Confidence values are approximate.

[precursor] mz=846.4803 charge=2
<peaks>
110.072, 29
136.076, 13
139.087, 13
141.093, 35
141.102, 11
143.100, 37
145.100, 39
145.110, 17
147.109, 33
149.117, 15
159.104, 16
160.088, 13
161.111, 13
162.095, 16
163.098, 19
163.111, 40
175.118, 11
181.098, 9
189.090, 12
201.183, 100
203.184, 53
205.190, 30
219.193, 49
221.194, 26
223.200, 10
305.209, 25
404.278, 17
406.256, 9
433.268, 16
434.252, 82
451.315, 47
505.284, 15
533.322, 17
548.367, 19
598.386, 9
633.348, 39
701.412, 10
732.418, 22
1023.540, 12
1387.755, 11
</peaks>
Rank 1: [iTRAQ8plex]-EAQVYQAFK[iTRAQ8plex], probability 99%
Calculated mass: 1690.9504 Da
Error: -2.6 ppm
Bonds covered: 7 of 8
From protein: Succinate--CoA ligase [GDP-forming] subunit beta, mitochondrial (SUCLG2, Q96I99)
Residues whose order the peaks leave open: Y5-Q6
Fragment annotation:
451.315: y1 +K[iTRAQ8plex]
598.386: y2 +F
434.252: b1 +[iTRAQ8plex]-E
505.284: b2 +A
633.348: b3 +Q
732.418: b4 +V
1023.540: b6 +YQ
406.256: a1
136.076: immonium Y
305.209: whole tag

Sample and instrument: This one is from Homo sapiens. Experimental condition: material: uterosacral ligament connective tissue. Protease for the digest: trypsin. Instrument used: Q Exactive.